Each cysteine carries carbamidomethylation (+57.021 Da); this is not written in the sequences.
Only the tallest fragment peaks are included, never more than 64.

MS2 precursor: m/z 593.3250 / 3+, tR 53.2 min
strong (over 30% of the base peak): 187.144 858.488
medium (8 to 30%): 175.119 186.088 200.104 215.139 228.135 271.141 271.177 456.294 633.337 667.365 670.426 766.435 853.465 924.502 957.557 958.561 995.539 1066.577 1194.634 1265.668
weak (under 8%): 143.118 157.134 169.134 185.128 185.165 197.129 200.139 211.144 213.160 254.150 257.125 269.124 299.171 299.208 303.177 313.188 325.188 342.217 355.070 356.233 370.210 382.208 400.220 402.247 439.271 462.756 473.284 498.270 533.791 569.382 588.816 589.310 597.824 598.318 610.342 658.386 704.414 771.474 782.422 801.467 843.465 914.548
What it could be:
#1 TLGGAIAQAAASVGHAVGAR | 99%
Explained intensity: 68%
Cleavages seen: 15 of 19
Stretches of unproven order: T1-L2, G3-A5, G18-A19
What each peak is:
187.144,a2
228.135,internal LGG
995.539,y11
1066.577,y12
924.502,y10
667.365,y7
853.465,y9
215.139,b2
175.119,y1
1194.634,y13
633.337,y14 2+
271.141,internal AQA
200.104,internal AQ
186.088,internal GGA
766.435,y8
1265.668,y14
299.171,internal LGGA
303.177,y3
382.208,b5-H2O
610.342,y6
589.310,y13-NH3 2+
473.284,y5
533.791,y12 2+
498.270,y11 2+
782.422,y18 2+
402.247,y4
157.134,internal AI-CO
313.188,internal IAQ
185.128,internal AI
400.220,b5
254.150,b3-H2O
197.129,b2-H2O
597.824,y13 2+
588.816,y13-H2O 2+
462.756,y10 2+

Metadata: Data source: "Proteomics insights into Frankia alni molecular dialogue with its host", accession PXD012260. The sample was prepared from Frankia alni ACN14a. Sample conditions: strain: ACN14a. Proteins were subjected to digestion with trypsin. Recorded on Q Exactive.